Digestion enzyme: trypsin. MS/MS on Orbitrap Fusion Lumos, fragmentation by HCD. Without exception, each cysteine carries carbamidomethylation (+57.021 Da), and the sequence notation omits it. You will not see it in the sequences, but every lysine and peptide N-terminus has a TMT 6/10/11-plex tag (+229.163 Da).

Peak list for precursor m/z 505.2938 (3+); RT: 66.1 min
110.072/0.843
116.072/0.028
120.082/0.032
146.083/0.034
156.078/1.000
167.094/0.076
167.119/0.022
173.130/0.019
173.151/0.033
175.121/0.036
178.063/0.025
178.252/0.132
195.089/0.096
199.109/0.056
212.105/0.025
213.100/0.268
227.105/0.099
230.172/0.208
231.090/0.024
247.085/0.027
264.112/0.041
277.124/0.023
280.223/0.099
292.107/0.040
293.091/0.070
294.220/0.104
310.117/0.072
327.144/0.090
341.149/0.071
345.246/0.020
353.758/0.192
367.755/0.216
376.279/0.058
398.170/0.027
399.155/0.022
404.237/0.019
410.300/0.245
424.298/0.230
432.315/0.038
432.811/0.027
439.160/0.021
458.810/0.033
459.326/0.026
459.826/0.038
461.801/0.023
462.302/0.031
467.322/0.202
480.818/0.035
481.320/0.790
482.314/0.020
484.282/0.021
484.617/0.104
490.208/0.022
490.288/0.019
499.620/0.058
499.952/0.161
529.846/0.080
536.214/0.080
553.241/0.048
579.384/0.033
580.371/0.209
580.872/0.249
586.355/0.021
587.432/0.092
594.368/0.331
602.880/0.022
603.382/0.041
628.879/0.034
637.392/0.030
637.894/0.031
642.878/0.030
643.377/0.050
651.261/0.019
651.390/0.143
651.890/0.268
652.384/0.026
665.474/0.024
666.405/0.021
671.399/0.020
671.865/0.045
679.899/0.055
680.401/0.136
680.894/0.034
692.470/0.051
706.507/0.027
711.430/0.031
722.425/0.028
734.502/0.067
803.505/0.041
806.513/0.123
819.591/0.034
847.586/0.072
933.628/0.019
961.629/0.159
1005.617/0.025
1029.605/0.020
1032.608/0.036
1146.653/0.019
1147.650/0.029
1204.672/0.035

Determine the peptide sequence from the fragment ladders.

Given a precursor m/z of 505.2938 and a charge of 3+, the neutral mass equals 1512.860 Da.

y-ion ladder, read starting at the C-terminus, from H2O plus a proton (19.018):
y1 156.078: +137.060 = H
y2 213.100: +57.022 = G
y3 327.144: +114.044 = N
y5 553.241: +226.097 = a gap that could be E + P
Last y ion to whole peptide (MH+): 960.63 = a gap that this step does not resolve

b series read N-terminus first; origin at a proton (1.007):
b1 587.432: +586.425 = K(+229.16) with the terminal +229.16
b2 734.502: +147.070 = F
b3 847.586: +113.084 = L/I
b4 961.629: +114.043 = N

So far the sequence reads KFLN[gap 226.097]NGH, with masses in place of the unread parts. Leu and Ile weigh the same, so both are written L.

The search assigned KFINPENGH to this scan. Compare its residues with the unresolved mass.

226.097: PE, 226.095 by calculation
Calculated mass 1512.845 Da; observed 1512.860 Da.

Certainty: 0.99
Annotated peaks: 156.078 y1+, 213.100 y2+, 327.144 y3+, 553.241 y5+, 277.124 y5++, 587.432 b1+, 294.220 b1++, 734.502 b2+, 367.755 b2++, 847.586 b3+, 424.298 b3++, 961.629 b4+, 481.320 b4++, 529.846 b5++, 594.368 b6++, 651.390 b7++, 679.899 b8++, 195.089 y2-H2O+, 310.117 y3-NH3+, 439.160 y4-NH3+, 536.214 y5-NH3+, 642.878 b7-NH3++, 706.507 a2+, 819.591 a3+, 499.620 p-NH3+++, 199.109 int. PE-CO, 212.105 int. NP, 227.105 int. PE, 341.149 int. NPE, 398.170 int. PENG, 110.072 imm(H), 120.082 imm(F), 230.172 whole tag